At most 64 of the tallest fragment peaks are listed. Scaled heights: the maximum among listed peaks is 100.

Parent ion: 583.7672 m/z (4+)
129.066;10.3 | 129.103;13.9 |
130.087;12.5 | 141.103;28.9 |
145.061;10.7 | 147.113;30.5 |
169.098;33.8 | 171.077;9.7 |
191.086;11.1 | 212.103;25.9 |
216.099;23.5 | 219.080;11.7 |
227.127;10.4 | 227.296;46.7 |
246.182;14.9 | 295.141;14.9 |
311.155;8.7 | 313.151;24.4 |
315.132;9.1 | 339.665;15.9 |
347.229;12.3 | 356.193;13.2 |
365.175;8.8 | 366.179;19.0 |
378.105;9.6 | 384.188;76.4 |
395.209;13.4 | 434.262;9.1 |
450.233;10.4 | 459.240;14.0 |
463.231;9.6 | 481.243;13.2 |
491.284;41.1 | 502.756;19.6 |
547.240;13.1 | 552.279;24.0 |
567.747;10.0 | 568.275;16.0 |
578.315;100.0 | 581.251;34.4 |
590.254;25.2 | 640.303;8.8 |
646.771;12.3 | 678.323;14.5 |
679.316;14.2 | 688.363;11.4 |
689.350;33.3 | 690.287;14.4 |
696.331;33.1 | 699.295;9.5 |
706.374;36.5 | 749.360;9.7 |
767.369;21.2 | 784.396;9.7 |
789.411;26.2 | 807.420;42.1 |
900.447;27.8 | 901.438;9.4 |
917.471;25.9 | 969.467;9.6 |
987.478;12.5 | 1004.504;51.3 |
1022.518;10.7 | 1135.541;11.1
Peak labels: none made
Likeliest peptide: none found
Precursor neutral mass: 2331.040 Da

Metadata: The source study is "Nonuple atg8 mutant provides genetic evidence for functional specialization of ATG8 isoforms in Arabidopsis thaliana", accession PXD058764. Organism(s): Arabidopsis thaliana. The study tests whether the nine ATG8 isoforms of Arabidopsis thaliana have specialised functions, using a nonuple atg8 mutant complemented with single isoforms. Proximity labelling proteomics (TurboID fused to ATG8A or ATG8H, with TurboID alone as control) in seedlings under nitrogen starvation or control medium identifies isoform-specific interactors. Digestion was done with trypsin. Precursors were fragmented using HCD; instrument: Orbitrap Exploris 480.